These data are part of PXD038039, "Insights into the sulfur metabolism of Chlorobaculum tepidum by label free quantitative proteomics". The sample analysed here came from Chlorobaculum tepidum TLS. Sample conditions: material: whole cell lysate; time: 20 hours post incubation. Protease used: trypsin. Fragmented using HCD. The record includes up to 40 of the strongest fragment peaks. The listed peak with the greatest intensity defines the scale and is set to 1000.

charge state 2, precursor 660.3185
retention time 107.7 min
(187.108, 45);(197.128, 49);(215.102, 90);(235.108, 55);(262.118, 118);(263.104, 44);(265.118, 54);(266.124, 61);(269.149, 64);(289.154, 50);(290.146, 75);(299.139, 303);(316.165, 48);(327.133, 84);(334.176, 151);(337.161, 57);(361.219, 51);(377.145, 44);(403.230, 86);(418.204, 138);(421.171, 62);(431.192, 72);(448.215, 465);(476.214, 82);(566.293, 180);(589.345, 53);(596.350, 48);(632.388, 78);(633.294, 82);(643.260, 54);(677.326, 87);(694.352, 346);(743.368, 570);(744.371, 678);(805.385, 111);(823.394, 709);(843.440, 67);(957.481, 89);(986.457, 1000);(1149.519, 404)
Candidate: GLYYEQYLDR
Reliability: 99%
Chemical formula: C61H86N14O19 | Calculated mass: 1318.6194 Da | Precursor mass error: +2.3 ppm | Cleavages seen: 7 of 9 | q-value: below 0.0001 | Protein: Uncharacterized protein (CT0575, Q8KEV7) | Protein's organism: Chlorobaculum tepidum | Observed mass: 1318.622 Da
Assignments: 290.15 (y2) | 299.14 (internal YY-CO) | 316.17 (b3-H2O) | 327.13 (internal YY) | 334.18 (b3) | 403.23 (y3) | 421.17 (internal YEQ) | 566.29 (y4) | 677.33 (y5-NH3) | 694.35 (y5) | 805.39 (y6-H2O) | 823.39 (y6) | 986.46 (y7) | 1149.52 (y8)